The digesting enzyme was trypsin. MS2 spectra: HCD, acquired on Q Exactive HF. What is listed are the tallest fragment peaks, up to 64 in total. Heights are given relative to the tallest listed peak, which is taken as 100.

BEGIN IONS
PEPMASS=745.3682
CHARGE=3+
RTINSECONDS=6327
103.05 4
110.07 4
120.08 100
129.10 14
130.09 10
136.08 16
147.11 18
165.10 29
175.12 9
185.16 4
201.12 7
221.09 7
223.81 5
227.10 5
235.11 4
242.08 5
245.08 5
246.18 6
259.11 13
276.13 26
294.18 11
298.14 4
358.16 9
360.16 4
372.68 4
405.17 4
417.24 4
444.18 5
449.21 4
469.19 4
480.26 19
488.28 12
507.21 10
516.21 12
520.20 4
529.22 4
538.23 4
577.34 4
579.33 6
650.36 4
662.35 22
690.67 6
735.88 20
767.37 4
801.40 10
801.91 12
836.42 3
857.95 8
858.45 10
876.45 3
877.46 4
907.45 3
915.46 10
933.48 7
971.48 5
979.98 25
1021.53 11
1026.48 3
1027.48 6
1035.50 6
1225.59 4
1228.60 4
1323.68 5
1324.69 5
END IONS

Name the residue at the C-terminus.
Lysine [K].

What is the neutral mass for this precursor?
Neutral mass: 2233.083 Da; formula: (m/z − 1.00728) × 3.

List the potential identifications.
{"FQEDLMFPERPIQDAGNVK": "very strong"}

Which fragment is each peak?
147.11 = y1, 246.18 = y2, 417.24 = y4, 488.28 = y5, 1323.68 = y12, 662.35 = y12 2+, 735.88 = y13 2+, 801.40 = y14 2+, 857.95 = y15 2+, 915.46 = y16 2+, 979.98 = y17 2+, 276.13 = b2, 405.17 = b3, 520.20 = b4, 129.10 = y1-H2O, 130.09 = y1-NH3, 259.11 = b2-NH3, 227.10 = PE internal, 245.08 = ED internal, 358.16 = EDL internal, 360.16 = DLM internal, 480.26 = PERP internal, 120.08 = Imm-F, 801.91 = y14 2+ isotope, 858.45 = y15 2+ isotope, 1324.69 = y12 isotope

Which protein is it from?
Protein root UVB sensitive 2, chloroplastic (RUS2, Q9SJX7, Arabidopsis thaliana), residues 304 to 322 (other genes whose proteins hold it: 3).

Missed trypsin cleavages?
No missed sites.

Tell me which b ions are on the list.
b2, b3 and b4.